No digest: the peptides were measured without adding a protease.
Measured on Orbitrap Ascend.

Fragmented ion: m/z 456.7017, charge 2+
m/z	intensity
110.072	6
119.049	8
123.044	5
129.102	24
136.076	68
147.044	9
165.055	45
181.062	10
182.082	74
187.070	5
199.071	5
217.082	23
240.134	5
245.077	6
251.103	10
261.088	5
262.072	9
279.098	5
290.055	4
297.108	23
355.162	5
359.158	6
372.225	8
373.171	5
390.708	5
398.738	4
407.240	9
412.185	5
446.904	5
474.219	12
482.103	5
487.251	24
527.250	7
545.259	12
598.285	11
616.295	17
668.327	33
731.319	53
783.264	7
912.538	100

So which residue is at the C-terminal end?
Tyrosine, Y.

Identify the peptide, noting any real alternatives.
DEKTAADY
Assignment confidence: 99%

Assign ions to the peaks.
Y immonium = 136.076 | y1 = 182.082 | internal AD = 187.070 | a2 = 217.082 | b2 = 245.077 | y2-H2O = 279.098 | y2 = 297.108 | b3-H2O = 355.162 | internal TAAD = 359.158 | internal KTAA = 372.225 | b3 = 373.171 | b4 = 474.219 | b5-H2O = 527.250 | b5 = 545.259 | b6-H2O = 598.285 | b6 = 616.295 | y6 = 668.327 | b7 = 731.319

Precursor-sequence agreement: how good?
Taking 456.7009 as the calculated m/z, the error equals +1.8 ppm.

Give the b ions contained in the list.
b2, b3, b4, b5, b6 and b7.